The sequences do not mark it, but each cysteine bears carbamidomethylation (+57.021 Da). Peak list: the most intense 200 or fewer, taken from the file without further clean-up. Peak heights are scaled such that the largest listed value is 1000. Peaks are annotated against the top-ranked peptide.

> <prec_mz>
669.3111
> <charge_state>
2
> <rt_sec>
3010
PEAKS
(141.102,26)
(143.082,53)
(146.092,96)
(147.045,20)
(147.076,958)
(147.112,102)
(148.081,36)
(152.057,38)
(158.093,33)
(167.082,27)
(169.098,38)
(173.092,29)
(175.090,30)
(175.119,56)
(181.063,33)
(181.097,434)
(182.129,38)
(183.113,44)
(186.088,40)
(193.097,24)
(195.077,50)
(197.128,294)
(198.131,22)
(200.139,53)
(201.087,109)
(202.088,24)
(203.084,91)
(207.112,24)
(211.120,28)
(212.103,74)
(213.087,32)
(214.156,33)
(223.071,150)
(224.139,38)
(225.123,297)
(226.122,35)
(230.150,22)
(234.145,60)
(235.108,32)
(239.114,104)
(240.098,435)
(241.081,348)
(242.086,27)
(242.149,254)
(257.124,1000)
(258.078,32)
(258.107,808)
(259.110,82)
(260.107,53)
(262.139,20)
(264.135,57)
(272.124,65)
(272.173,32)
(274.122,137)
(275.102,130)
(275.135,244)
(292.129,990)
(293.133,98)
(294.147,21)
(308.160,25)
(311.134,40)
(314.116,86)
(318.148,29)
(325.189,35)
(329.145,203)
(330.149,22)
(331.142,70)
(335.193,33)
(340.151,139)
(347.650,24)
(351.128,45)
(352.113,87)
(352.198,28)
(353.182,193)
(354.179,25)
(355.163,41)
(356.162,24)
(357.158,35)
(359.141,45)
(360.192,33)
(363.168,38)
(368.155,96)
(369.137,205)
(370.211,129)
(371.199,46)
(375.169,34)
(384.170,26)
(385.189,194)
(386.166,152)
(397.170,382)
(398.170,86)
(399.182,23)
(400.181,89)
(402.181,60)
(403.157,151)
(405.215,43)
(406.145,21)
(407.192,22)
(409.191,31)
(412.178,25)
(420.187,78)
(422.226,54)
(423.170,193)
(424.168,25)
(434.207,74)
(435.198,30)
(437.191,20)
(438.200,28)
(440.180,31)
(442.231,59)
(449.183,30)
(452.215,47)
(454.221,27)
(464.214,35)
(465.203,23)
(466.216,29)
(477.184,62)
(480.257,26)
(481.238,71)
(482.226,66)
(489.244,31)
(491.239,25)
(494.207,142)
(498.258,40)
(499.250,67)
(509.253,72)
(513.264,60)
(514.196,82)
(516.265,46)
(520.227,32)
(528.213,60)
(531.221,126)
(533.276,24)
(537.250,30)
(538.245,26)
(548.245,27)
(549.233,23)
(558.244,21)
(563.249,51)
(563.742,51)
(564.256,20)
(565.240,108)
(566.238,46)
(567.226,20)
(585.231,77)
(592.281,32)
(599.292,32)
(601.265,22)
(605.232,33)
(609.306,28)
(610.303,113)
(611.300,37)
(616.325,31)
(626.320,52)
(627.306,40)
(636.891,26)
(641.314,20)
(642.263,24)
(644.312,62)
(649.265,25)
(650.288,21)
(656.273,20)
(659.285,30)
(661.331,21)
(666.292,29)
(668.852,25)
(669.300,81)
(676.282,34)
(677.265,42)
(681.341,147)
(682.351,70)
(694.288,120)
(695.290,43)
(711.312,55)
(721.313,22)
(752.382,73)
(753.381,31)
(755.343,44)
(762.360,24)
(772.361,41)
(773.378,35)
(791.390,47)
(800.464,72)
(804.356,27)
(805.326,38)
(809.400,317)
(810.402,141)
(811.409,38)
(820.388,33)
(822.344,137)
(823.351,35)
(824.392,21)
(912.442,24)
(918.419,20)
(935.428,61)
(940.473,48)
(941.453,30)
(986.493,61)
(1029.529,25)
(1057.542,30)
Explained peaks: 147.076 -> y1, 275.135 -> y2, 773.378 -> y6, 292.129 -> b2, 423.170 -> b3, 494.207 -> b4, 565.240 -> b5, 694.288 -> b6, 822.344 -> b7, 935.428 -> b8, 257.124 -> y2-H2O, 258.107 -> y2-NH3, 386.166 -> y3-NH3, 499.250 -> y4-NH3, 627.306 -> y5-NH3, 274.122 -> b2-H2O, 275.102 -> b2-NH3, 406.145 -> b3-NH3, 477.184 -> b4-NH3, 676.282 -> b6-H2O, 677.265 -> b6-NH3, 805.326 -> b7-NH3, 264.135 -> a2, 537.250 -> a5, 666.292 -> a6, 272.124 -> internal AAE, 311.134 -> internal AEQ-H2O, 329.145 -> internal AEQ, 331.142 -> internal QMA, 370.211 -> internal QLQ, 400.181 -> internal AAEQ, 402.181 -> internal QMAA, 442.231 -> internal AEQL, 148.081 -> y1+i, 259.110 -> y2-NH3+i, 293.133 -> b2+i, 330.149 -> internal AEQ+i, 566.238 -> b5+i, 695.290 -> b6+i, 823.351 -> b7+i
Putative peptide: YQMAAEQLQQQ
Certainty: 0.99
Other contenders: n/a
Modified residues: none
Chemical formula: C56H88N16O20S
Monoisotopic mass: 1336.6082 Da
Precursor error: -0.4 ppm
Matched intensity: 40%
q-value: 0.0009
Precursor neutral mass: 1336.608 Da

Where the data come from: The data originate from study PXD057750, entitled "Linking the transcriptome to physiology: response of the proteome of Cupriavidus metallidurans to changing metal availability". The sample originates from Cupriavidus metallidurans CH34. Sample conditions: medium: Tris-buffered mineral salt medium with sodium gluconate. Proteolytic enzyme: trypsin. Peptides were fragmented with HCD and the spectra were recorded on Orbitrap Exploris 480.